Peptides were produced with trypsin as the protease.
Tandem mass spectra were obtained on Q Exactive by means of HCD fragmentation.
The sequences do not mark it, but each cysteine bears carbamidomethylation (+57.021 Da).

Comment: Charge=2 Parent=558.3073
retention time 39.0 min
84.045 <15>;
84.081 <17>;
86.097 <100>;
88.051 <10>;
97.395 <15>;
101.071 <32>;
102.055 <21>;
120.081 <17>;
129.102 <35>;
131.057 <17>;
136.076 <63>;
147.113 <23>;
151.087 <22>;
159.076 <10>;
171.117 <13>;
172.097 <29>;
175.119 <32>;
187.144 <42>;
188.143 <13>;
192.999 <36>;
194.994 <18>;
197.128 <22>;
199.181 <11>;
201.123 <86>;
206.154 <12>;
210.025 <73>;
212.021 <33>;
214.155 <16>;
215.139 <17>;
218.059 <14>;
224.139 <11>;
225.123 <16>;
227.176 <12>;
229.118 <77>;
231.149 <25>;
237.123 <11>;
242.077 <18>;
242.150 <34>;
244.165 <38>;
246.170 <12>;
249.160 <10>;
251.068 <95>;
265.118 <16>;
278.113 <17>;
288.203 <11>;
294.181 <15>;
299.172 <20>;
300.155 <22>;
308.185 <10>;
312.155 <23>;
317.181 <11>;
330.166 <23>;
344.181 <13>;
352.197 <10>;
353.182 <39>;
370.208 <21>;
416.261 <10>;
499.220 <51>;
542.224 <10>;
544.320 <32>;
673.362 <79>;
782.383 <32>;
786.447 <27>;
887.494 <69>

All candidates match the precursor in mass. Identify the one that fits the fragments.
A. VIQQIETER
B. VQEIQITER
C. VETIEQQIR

Pick C, VETIEQQIR. Matched b and y ions per candidate: 1 for A, 1 for B and 9 for C.

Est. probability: 99%
Annotated peaks: [(84.045, "imm E-18"), (86.097, "imm L/I"), (101.071, "imm Q"), (102.055, "imm E"), (175.119, "y(1)"), (201.123, "a(2)"), (229.118, "b(2)"), (288.203, "y(2)"), (312.155, "b(3)-18"), (330.166, "b(3)"), (344.181, "int. ETI"), (370.208, "int. QQI"), (416.261, "y(3)"), (544.320, "y(4)"), (673.362, "y(5)"), (786.447, "y(6)"), (887.494, "y(7)")]